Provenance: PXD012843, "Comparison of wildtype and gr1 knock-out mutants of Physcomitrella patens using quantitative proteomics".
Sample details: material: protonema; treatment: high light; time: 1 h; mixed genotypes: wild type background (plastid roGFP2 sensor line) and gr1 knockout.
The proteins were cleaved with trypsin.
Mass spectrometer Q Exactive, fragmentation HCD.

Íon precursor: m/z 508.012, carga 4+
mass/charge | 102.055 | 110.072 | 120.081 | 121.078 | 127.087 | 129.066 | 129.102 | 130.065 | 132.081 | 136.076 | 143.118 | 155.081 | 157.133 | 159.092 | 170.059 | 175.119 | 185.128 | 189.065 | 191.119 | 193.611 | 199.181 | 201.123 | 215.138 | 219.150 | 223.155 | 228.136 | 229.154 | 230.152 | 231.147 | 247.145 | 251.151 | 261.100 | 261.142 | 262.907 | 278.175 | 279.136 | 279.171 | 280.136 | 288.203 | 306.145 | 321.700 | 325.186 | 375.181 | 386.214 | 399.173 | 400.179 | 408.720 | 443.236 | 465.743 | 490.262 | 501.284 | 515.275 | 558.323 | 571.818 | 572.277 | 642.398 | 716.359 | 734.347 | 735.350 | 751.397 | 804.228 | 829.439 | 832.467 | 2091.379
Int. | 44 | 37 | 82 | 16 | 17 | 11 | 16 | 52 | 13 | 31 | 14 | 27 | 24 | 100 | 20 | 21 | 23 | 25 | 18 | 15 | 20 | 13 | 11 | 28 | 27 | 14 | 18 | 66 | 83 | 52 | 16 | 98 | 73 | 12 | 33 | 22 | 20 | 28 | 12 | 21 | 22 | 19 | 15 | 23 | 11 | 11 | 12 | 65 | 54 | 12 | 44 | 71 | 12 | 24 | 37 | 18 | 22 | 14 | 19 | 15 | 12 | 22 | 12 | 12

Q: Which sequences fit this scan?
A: HIIVTHDGGVIWEEGPNR
Estimated confidence: high
Other contenders: none close

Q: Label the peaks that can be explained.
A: 102.055 -> Imm-E | 110.072 -> Imm-H | 159.092 -> Imm-W | 175.119 -> y1 | 193.611 -> y3 2+ | 223.155 -> a2 | 251.151 -> b2 | 386.214 -> y3 | 408.720 -> b7 2+ | 443.236 -> y4 | 465.743 -> b9 2+ | 515.275 -> b10 2+ | 571.818 -> b11 2+ | 572.277 -> y5

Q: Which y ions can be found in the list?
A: y1, y3, y4 and y5.

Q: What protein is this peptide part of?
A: CBM20 domain-containing protein (LOC112295256, A0A2K1J155), residues 114 to 131.

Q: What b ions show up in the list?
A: b2, b7, b9, b10 and b11.